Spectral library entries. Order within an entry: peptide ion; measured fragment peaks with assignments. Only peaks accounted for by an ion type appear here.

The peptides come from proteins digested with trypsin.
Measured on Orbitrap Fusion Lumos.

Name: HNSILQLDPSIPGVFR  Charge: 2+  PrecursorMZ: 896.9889
mz:101.071 ab:1 "Q immonium"
mz:110.071 ab:17 "H immonium"
mz:120.080 ab:5 "F immonium"
mz:155.081 ab:1 "internal-PG"
mz:175.118 ab:6 "y1"
mz:202.081 ab:1 "internal-NS"
mz:224.112 ab:1 "a2"
mz:235.081 ab:3 "b2-NH3"
mz:252.109 ab:22 "b2"
mz:254.149 ab:3 "internal-PGV"
mz:305.159 ab:2 "y2-NH3"
mz:315.166 ab:4 "internal-NSI"
mz:321.130 ab:2 "b3-H2O"
mz:339.140 ab:7 "b3"
mz:401.219 ab:1 "internal-PGVF"
mz:424.231 ab:3 "a4"
mz:434.213 ab:7 "b4-H2O"
mz:452.226 ab:7 "b4"
mz:537.312 ab:2 "a5"
mz:558.299 ab:7 "y5-NH3"
mz:565.306 ab:6 "b5"
mz:575.328 ab:15 "y5"
mz:693.365 ab:5 "b6"
mz:806.451 ab:2 "b7"
mz:872.497 ab:100 "y8"
mz:921.479 ab:7 "b8"
mz:970.506 ab:1 "y9-NH3"
mz:987.527 ab:7 "y9"
mz:1100.600 ab:8 "y10"
mz:1211.644 ab:2 "y11-NH3"
mz:1228.663 ab:7 "y11"
mz:1341.755 ab:5 "y12"
mz:1792.972 ab:8 "prec"
Estimated confidence: 99%